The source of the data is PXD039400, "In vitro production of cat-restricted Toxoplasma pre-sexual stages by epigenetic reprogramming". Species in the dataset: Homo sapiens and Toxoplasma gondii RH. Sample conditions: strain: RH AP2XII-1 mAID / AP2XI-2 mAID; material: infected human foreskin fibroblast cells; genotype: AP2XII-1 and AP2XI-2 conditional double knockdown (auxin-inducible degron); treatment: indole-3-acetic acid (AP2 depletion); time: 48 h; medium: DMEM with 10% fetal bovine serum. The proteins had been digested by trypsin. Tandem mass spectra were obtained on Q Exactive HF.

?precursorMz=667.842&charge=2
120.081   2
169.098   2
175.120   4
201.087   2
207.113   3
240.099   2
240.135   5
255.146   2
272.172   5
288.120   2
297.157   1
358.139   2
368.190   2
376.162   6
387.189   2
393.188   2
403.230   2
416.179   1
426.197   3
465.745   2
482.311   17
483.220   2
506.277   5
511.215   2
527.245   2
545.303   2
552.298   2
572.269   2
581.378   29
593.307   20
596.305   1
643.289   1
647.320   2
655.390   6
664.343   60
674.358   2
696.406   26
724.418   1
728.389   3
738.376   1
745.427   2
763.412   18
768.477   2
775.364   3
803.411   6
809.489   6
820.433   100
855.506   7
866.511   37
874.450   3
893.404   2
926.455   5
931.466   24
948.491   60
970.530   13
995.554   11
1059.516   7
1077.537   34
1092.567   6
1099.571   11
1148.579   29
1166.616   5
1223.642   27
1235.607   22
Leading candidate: VSAEQGVASLW(diox)R
Probability correct: 90%
Other possibilities: none in contention
Molecular formula: C57H91N17O20
Theoretical neutral mass: 1333.6626 Da
Share of listed intensity explained: 62%
Fragment assignments:
120.081   2 = n/a
169.098   2 = b2-H2O
175.120   4 = y1
201.087   2 = AE internal
207.113   3 = n/a
240.099   2 = n/a
240.135   5 = b3-H2O
255.146   2 = n/a
272.172   5 = n/a
288.120   2 = SAE internal
297.157   1 = n/a
358.139   2 = n/a
368.190   2 = n/a
376.162   6 = y2-NH3
387.189   2 = b4
393.188   2 = y2
403.230   2 = n/a
416.179   1 = SAEQ internal
426.197   3 = n/a
465.745   2 = y8-H2O²⁺
482.311   17 = n/a
483.220   2 = n/a
506.277   5 = y3
511.215   2 = n/a
527.245   2 = n/a
545.303   2 = n/a
552.298   2 = n/a
572.269   2 = b6
581.378   29 = n/a
593.307   20 = y4
596.305   1 = n/a
643.289   1 = n/a
647.320   2 = y5-NH3
655.390   6 = n/a
664.343   60 = y5
674.358   2 = n/a
696.406   26 = n/a
724.418   1 = n/a
728.389   3 = n/a
738.376   1 = n/a
745.427   2 = n/a
763.412   18 = y6
768.477   2 = n/a
775.364   3 = n/a
803.411   6 = y7-NH3
809.489   6 = n/a
820.433   100 = y7
855.506   7 = n/a
866.511   37 = n/a
874.450   3 = n/a
893.404   2 = n/a
926.455   5 = n/a
931.466   24 = y8-NH3
948.491   60 = y8
970.530   13 = n/a
995.554   11 = n/a
1059.516   7 = y9-H2O
1077.537   34 = y9
1092.567   6 = n/a
1099.571   11 = n/a
1148.579   29 = y10
1166.616   5 = n/a
1223.642   27 = n/a
1235.607   22 = y11